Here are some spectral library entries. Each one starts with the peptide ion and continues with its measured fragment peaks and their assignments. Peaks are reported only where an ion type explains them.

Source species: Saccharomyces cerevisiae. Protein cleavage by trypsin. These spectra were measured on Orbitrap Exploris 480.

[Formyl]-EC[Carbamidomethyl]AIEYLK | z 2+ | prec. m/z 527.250
129.1024,98.3 [y1-H2O]
130.0866,68.5 [y1-NH3]
133.0434,79.6 [C(cam) immonium]
136.0757,62.4 [Y immonium]
147.1128,76.9 [y1]
158.0448,100.0 [b1]
260.1966,44.1 [y2]
314.1725,54.1 [internal AIE]
318.0760,79.6 [b2]
389.1128,57.0 [b3]
423.2613,53.4 [y3]
552.3000,70.7 [y4]
665.3906,86.5 [y5]
736.4208,80.2 [y6]
Posterior probability: 90%

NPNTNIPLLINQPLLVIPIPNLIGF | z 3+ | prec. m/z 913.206
120.0813,16.4 [F immonium]
166.0873,16.6 [y1]
184.1089,16.3 [a2]
212.1028,100.0 [b2]
223.1077,12.8 [y2]
324.2296,49.5 [internal IPL]
325.1874,94.2 [internal NIP]
336.1925,12.7 [y3]
410.1667,11.5 [b4-NH3]
422.2408,18.2 [internal PIPN]
423.2975,25.0 [internal PLLV]
438.2707,44.3 [internal NIPL]
524.2147,9.3 [b5-NH3]
535.3232,45.8 [internal PIPNL]
536.3849,16.4 [internal PLLVI]
540.2792,14.4 [internal PNTNI]
541.2355,13.4 [b5]
551.3553,13.0 [internal PLLIN]
637.3004,17.0 [b6-NH3]
648.4073,31.0 [internal PIPNLI]
654.3173,86.7 [b6]
660.3762,29.8 [y6]
679.4154,33.5 [internal PLLINQ]
864.4584,25.0 [b8]
870.5111,15.6 [y8]
960.5166,14.1 [b9-NH3]
977.5427,48.5 [b9]
1073.6077,10.1 [b10-NH3]
1090.6289,17.6 [b10]
Posterior probability: 99%

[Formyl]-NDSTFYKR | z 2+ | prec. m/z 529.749
115.0507,14.2 [a1]
120.0812,18.9 [F immonium]
136.0763,9.6 [Y immonium]
143.0455,30.2 [b1]
175.1192,76.9 [y1]
230.0762,11.5 [a2]
240.0619,18.3 [b2-H2O]
249.1263,8.6 [internal TF]
258.0721,59.0 [b2]
286.1899,8.6 [y2-NH3]
303.2148,26.9 [y2]
317.1073,8.3 [a3]
327.0938,32.0 [b3-H2O]
345.1052,12.8 [b3]
357.7014,16.7 [y5++]
392.2141,7.4 [y6-H2O++]
401.2189,37.2 [y6++]
428.1430,24.3 [b4-H2O]
449.2499,7.9 [y3-NH3]
466.2792,73.5 [y3]
520.7427,11.1 [parent-H2O++]
521.2361,15.3 [parent-NH3++]
613.3466,100.0 [y4]
714.3926,81.7 [y5]
801.4225,59.4 [y6]
Posterior probability: 90%